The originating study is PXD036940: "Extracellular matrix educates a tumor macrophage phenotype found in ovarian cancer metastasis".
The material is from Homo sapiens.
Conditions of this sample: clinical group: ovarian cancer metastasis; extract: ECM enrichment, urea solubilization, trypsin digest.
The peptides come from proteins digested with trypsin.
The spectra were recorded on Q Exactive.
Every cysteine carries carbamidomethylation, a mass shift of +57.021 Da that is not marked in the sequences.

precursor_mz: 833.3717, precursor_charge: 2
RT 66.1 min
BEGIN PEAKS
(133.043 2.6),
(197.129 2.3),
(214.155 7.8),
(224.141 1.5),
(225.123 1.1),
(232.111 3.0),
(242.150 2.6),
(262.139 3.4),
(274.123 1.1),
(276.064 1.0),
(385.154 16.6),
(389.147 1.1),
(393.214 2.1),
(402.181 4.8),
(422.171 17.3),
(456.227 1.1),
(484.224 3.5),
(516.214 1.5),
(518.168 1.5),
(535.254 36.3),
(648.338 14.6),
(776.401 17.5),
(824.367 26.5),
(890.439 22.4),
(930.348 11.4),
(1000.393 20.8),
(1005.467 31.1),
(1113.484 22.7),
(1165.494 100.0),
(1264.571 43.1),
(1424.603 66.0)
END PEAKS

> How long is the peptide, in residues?
14 amino acid residues.

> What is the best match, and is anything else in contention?
QICVCDNGAILCDK
Match confidence: 99%

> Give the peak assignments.
y2 (262.139), y3 (422.171), y4 (535.254), y5 (648.338), y7 (776.401), y8 (890.439), y9 (1005.467), y10 (1165.494), y11 (1264.571), y12 (1424.603), b2 (242.150), b3 (402.181), b2-18 (224.141), b2-17 (225.123), b3-17 (385.154), b4-17 (484.224), b8-17 (930.348), b9-18 (1000.393), b10-18 (1113.484), a2 (214.155), precursor-18^2 (824.367), int IC (274.123), int CD (276.064), int LCD (389.147), immonium C(cam) (133.043)

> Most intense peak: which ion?
The annotation at m/z 1165.494 is y10, which stands for the last 10 residues (CDNGAILCDK), charge 1+.